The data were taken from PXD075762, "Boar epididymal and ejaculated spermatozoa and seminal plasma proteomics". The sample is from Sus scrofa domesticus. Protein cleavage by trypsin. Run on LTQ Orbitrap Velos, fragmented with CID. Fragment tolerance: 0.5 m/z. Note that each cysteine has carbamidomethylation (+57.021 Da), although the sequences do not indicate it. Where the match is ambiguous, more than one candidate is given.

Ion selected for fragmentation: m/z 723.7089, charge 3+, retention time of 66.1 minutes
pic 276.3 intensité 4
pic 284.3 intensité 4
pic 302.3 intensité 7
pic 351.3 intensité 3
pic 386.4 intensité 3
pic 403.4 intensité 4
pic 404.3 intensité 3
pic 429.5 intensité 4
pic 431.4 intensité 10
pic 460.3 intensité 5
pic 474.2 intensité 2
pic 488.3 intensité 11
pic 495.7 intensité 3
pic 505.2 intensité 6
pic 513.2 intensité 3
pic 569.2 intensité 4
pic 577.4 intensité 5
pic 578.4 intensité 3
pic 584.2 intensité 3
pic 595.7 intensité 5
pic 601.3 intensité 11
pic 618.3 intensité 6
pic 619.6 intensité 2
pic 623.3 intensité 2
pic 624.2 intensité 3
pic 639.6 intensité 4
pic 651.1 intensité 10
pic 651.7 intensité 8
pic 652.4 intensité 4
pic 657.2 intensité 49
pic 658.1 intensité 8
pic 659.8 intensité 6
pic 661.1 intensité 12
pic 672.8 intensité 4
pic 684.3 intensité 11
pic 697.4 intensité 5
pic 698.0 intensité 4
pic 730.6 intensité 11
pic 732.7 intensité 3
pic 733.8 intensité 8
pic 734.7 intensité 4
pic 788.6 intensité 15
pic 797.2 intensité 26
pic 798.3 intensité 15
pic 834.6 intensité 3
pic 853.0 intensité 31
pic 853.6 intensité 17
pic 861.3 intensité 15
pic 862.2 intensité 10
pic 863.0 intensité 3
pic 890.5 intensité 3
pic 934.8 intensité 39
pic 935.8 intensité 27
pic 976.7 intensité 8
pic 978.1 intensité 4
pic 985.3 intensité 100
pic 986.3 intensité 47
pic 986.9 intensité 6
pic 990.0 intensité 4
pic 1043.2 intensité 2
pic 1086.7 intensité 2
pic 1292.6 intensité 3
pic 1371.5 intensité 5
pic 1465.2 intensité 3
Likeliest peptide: TVTFQQFQEAMKELGQKR
Confidence in the match: 99%
Mods: none | Molecular formula: C95H153N27O29S | Monoisotopic mass: 2168.1048 Da | Precursor mass error: +0.0 ppm | Share of listed intensity explained: 39% | Source protein: Tubulin polymerization promoting protein family member 2 (TPPP2, A0A8D0QLY7) | Position in protein: 64-81 | Taxon: Sus scrofa | Neutral mass: 2168.105 Da
Identified fragments: 985.3 (y_16^2); 934.8 (y_15^2); 797.2 (y_13^2); 861.3 (y_14^2 or b_15-H2O^2); 730.6 (y_6); 684.3 (y_17-H2O^3); 601.3 (y_5); 488.3 (y_4); 431.4 (y_3); 302.3 (b_3); 595.7 (y_10^2); 577.4 (b_5); 284.3 (b_3-H2O)